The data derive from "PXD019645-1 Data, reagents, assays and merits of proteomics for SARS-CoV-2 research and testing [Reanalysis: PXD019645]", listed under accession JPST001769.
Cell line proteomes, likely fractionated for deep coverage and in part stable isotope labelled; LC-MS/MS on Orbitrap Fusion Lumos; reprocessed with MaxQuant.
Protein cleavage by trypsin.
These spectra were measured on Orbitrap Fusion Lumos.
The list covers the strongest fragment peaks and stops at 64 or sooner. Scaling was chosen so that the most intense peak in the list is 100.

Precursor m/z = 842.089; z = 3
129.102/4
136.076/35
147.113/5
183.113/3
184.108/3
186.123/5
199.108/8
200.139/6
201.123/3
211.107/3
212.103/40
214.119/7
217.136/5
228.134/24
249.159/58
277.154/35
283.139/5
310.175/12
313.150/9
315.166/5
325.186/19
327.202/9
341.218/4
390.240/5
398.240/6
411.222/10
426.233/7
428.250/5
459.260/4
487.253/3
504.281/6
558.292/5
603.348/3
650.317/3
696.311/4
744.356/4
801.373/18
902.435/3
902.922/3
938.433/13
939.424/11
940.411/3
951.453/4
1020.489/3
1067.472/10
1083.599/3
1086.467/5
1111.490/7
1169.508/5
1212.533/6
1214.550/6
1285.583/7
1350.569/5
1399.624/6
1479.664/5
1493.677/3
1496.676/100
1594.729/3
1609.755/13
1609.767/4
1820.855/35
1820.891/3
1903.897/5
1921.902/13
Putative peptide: YILNVTPNLPNAFEHGGEFTYK
Confidence: confident
Elemental formula: C118H170N28O34
Precursor neutral mass: 2523.245 Da
Order taken from the database: Y1-I2, P7-N8, G17-E18
What each peak is:
129.102/4 = y1-H2O+
136.076/35 = imm Y
147.113/5 = y1+
183.113/3 = int. VT-H2O
184.108/3 = int. PN-CO
186.123/5 = int. NV-CO
199.108/8 = int. TP
200.139/6 = int. LN-CO
201.123/3 = int. VT
211.107/3 = ?
212.103/40 = int. PN
214.119/7 = int. NV
217.136/5 = ?
228.134/24 = int. LN
249.159/58 = a2+
277.154/35 = b2+
283.139/5 = int. PNA
310.175/12 = y2+
313.150/9 = int. TPN
315.166/5 = int. NVT
325.186/19 = int. PNL
327.202/9 = int. LNV
341.218/4 = int. ILN
390.240/5 = b3+
398.240/6 = ?
411.222/10 = y3+
426.233/7 = int. TPNL
428.250/5 = int. LNVT
459.260/4 = ?
487.253/3 = b4-NH3+
504.281/6 = b4+
558.292/5 = y4+
603.348/3 = b5+
650.317/3 = ?
696.311/4 = int. PNAFEH
744.356/4 = y6+
801.373/18 = y7+
902.435/3 = ?
902.922/3 = ?
938.433/13 = y8+
939.424/11 = ?
940.411/3 = ?
951.453/4 = ?
1020.489/3 = ?
1067.472/10 = y9+
1083.599/3 = ?
1086.467/5 = ?
1111.490/7 = ?
1169.508/5 = ?
1212.533/6 = ?
1214.550/6 = y10+
1285.583/7 = y11+
1350.569/5 = ?
1399.624/6 = y12+
1479.664/5 = ?
1493.677/3 = ?
1496.676/100 = y13+
1594.729/3 = ?
1609.755/13 = ?
1609.767/4 = y14+
1820.855/35 = y16+
1820.891/3 = b17-NH3+
1903.897/5 = y17-H2O+
1921.902/13 = y17+